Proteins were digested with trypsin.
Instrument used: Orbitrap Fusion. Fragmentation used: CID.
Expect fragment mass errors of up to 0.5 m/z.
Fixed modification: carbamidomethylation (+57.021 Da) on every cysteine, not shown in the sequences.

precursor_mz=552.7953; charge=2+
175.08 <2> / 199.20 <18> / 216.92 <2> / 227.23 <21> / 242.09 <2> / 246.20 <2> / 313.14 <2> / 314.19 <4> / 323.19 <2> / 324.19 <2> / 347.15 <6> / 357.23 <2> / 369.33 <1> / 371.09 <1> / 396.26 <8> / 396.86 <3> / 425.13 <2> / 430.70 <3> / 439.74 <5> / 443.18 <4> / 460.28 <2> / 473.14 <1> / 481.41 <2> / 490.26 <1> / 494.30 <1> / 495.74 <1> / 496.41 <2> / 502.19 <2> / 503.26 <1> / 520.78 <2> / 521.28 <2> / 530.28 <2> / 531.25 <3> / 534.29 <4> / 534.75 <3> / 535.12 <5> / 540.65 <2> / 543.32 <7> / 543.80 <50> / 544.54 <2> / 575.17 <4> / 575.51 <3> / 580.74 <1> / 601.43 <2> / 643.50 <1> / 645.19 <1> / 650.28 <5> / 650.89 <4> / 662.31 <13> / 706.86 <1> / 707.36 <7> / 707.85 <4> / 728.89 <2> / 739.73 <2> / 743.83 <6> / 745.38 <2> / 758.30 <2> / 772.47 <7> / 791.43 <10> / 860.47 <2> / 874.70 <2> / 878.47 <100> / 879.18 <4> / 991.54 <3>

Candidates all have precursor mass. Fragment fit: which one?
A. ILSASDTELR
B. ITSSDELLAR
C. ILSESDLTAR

C

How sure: near certain
Ions assigned:
175.08 y(1)
199.20 a(2)
227.23 b(2)
246.20 y(2)
314.19 b(3)
347.15 y(3)
396.26 y(7)²⁺
425.13 b(4)-H2O
439.74 y(8)²⁺
460.28 y(4)
530.28 b(5)
543.80 precursor-H2O²⁺
575.17 y(5)
662.31 y(6)
791.43 y(7)
860.47 y(8)-H2O
878.47 y(8)
991.54 y(9)